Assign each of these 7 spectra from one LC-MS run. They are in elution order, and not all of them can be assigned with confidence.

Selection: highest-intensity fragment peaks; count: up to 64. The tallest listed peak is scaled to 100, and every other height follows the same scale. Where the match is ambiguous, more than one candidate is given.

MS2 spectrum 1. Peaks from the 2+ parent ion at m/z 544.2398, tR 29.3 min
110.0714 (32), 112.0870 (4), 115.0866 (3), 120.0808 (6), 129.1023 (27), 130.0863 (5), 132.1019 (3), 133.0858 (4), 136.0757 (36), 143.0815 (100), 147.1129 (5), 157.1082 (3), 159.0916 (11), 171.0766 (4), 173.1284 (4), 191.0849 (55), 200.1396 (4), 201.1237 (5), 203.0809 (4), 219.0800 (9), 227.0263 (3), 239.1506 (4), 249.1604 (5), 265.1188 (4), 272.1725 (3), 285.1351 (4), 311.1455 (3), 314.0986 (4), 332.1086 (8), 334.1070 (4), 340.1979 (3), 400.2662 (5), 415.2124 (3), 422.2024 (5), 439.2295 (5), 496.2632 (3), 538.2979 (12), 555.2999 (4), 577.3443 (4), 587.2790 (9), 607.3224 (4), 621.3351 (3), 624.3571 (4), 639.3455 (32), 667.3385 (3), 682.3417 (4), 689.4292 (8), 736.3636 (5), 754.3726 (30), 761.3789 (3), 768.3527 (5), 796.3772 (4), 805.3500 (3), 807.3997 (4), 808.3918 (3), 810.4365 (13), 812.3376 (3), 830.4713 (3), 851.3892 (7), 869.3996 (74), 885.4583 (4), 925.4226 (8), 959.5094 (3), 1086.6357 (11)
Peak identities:
112.0870,R-NH3 immonium
136.0757,Y immonium
173.1284,int. TV-CO
191.0849,a2
201.1237,int. TV
219.0800,b2
265.1188,y2-H2O
314.0986,int. DDT-H2O
332.1086,int. DDT
334.1070,b3
422.2024,y3-NH3
439.2295,y3
538.2979,y4
621.3351,y5-H2O
639.3455,y5
736.3636,y6-H2O
754.3726,y6
805.3500,b7
851.3892,y7-H2O
869.3996,y7
Assignment: SMDDTVRYT
Certainty: 0.99
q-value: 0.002
Order not fixed by the main ion series: S1-M2, Y8-T9

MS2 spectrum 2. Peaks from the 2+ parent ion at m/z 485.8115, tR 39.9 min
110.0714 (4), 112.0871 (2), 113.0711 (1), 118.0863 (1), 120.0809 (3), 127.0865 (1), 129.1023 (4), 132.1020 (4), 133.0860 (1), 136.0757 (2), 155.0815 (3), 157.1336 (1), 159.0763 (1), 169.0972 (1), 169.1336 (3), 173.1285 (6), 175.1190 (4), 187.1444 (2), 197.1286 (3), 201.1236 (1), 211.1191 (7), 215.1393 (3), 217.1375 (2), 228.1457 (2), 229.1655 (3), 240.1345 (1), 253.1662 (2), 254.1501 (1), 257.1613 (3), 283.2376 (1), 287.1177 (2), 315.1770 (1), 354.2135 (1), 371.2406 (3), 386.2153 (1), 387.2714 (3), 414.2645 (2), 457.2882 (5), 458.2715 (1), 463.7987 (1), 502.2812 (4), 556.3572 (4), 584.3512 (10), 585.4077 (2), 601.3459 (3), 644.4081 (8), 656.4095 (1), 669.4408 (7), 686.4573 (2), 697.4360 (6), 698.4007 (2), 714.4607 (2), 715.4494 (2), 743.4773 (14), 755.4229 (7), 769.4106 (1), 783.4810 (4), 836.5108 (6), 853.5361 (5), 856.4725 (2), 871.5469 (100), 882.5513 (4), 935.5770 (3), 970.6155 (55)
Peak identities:
112.0871,R-NH3 immonium
118.0863,y1
211.1191,b2-NH3
228.1457,b2
257.1613,y2-NH3
315.1770,int. RGT
386.2153,b4
387.2714,y3
556.3572,a6
584.3512,b6
585.4077,y5
669.4408,a7
686.4573,y6
697.4360,b7
743.4773,y7
836.5108,b8-NH3
853.5361,b8
882.5513,y8-NH3
970.6155,parent
Assignment: ARGTVVLRV
Certainty: 0.99
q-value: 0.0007
Order not fixed by the main ion series: A1-R2

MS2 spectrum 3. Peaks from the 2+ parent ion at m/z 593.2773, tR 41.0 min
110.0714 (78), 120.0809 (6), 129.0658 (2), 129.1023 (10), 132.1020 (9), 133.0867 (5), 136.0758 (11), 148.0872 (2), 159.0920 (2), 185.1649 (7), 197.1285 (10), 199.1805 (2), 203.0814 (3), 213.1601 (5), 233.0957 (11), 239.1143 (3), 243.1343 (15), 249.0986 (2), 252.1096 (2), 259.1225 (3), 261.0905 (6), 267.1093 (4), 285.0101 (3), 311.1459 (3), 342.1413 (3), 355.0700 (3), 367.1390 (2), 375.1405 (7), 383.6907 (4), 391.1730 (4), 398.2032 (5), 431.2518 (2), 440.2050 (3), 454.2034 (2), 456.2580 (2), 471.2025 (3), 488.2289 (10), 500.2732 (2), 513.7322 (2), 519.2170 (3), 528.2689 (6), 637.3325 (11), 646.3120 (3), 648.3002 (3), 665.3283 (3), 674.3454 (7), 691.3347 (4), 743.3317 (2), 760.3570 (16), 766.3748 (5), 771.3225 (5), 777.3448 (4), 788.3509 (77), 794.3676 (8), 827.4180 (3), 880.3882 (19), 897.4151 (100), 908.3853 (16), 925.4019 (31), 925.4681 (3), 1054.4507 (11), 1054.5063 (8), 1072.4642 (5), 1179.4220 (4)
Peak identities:
110.0714,H immonium
132.1020,y1
159.0920,W immonium
233.0957,a2
239.1143,int. HE-CO
243.1343,y2-H2O
249.0986,int. HE-H2O
252.1096,int. NH
261.0905,b2
267.1093,int. HE
398.2032,y3
454.2034,b7-H2O(2+)
471.2025,b4-NH3
488.2289,b4
519.2170,b8-NH3(2+)
528.2689,int. ARWN
760.3570,a6
771.3225,b6-NH3
788.3509,b6
897.4151,a7
908.3853,b7-NH3
925.4019,b7
925.4681,y7
1054.4507,b8
1054.5063,y8
Assignment: MEARWNHEL
Certainty: 0.99
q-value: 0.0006
Order not fixed by the main ion series: A3-R4, W5-N6

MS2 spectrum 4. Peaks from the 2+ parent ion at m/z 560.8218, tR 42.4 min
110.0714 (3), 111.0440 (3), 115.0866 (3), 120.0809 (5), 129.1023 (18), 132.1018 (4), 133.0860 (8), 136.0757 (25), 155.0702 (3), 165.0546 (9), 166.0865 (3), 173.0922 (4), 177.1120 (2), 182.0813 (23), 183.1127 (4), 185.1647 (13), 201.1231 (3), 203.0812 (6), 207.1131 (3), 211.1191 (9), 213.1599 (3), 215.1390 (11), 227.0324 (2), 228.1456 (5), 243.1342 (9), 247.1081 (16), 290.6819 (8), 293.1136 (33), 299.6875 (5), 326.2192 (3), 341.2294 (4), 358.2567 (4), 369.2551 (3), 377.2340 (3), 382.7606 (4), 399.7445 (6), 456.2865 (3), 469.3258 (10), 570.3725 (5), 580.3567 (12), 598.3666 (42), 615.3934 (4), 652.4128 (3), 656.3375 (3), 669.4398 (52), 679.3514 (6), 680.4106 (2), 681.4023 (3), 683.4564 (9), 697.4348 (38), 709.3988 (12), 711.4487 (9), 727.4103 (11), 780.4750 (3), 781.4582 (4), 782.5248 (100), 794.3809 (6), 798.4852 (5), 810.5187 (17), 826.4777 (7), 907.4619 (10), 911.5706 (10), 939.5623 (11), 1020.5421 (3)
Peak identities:
136.0757,Y immonium
182.0813,y1
211.1191,b2-NH3
228.1456,b2
290.6819,b5-H2O(2+)
293.1136,y2-H2O
299.6875,b5(2+)
341.2294,b3
469.3258,b4
570.3725,a5
580.3567,b5-H2O
598.3666,b5
669.4398,a6
680.4106,b6-NH3
697.4348,b6
782.5248,a7
810.5187,b7
911.5706,a8
939.5623,b8
Assignment: ARLKEVLEY
Certainty: 0.99
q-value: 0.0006
Order not fixed by the main ion series: A1-R2

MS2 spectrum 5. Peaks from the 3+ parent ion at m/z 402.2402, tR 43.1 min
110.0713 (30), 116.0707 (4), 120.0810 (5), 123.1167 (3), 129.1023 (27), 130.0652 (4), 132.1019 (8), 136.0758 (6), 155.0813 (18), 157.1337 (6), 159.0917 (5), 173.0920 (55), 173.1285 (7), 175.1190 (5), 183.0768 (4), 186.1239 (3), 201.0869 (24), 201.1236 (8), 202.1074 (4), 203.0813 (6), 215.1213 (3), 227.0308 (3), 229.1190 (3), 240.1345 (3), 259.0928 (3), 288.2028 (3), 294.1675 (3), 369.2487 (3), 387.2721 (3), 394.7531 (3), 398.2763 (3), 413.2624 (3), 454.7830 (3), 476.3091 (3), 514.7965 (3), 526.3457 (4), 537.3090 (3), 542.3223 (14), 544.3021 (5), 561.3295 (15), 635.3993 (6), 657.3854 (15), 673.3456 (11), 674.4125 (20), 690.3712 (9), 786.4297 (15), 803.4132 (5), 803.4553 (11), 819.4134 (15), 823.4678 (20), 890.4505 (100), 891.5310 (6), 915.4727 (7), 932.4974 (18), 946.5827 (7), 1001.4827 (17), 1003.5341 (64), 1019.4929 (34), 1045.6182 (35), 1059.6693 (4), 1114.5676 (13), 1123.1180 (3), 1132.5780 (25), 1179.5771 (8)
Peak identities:
110.0713,H immonium
132.1019,y1
136.0758,Y immonium
229.1190,b3(2+)
294.1675,b2
537.3090,b8(2+)
635.3993,y5
823.4678,b6
Assignment: HRYLPRLHL
Certainty: 0.90
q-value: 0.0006
Order not fixed by the main ion series: H1-R2, P5-R6, L7-H8

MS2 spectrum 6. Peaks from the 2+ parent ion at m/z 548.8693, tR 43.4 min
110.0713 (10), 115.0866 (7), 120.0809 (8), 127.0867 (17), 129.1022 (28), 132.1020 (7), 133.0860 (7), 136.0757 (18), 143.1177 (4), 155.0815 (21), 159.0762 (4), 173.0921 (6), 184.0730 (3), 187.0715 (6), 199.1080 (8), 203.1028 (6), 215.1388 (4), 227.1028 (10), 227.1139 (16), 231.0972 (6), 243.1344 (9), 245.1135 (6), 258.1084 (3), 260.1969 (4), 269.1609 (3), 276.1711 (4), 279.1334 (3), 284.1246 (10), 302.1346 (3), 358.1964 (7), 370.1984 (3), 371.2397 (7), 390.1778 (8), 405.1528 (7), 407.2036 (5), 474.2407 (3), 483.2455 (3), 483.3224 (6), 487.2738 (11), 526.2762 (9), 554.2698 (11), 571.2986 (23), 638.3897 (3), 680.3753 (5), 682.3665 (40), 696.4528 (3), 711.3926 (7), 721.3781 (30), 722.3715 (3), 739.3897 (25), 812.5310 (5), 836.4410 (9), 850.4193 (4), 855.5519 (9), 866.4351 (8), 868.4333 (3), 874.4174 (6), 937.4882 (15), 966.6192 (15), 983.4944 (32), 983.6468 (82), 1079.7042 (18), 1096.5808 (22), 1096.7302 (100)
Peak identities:
132.1020,y1
483.3224,b8(2+)
696.4528,b6
812.5310,y7
1096.7302,parent
Assignment: KRAIQVLRI
Certainty: 0.80
Probable co-eluting peptide: SRYFKGPEL (2+, m/z 548.79): y3 358.1964, b3 407.2036, b4 554.2698, b5 682.3665, b6 739.3897, b7 836.4410

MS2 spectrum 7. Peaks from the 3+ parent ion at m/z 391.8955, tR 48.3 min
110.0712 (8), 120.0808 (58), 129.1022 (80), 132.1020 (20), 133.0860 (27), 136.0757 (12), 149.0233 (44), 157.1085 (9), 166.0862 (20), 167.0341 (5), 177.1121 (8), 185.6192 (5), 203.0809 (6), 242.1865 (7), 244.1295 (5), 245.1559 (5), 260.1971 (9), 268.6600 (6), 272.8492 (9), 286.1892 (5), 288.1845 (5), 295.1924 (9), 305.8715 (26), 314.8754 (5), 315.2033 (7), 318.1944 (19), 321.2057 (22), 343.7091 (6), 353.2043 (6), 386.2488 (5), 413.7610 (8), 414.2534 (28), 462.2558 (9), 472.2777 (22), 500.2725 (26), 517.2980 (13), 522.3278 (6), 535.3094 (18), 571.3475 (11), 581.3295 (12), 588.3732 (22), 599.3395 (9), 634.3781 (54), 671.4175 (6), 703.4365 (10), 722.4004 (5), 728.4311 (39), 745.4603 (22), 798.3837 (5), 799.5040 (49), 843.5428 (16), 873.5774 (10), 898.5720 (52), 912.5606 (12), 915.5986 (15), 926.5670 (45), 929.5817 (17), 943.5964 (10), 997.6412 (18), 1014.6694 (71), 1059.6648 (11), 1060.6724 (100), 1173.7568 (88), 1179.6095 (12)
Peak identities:
132.1020,y1
242.1865,y2-H2O
260.1971,y2
462.2558,y4
472.2777,a4
500.2725,b4
571.3475,a5
581.3295,b5-H2O
599.3395,b5
Assignment: EEIKVLSDKL
Certainty: 0.90
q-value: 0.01
Order not fixed by the main ion series: E1-K4, S7-D8

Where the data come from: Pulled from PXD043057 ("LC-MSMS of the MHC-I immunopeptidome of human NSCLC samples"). Source species: Homo sapiens. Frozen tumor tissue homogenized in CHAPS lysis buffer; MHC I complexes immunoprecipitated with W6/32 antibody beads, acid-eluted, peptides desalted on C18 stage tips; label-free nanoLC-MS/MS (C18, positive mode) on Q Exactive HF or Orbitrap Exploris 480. The sample: material: lung tumor tissue; clinical group: non-small cell lung carcinoma; extract: MHC class I immunoprecipitation (W6/32), eluted peptides. The peptides under study were measured in the absence of a protease digestion step.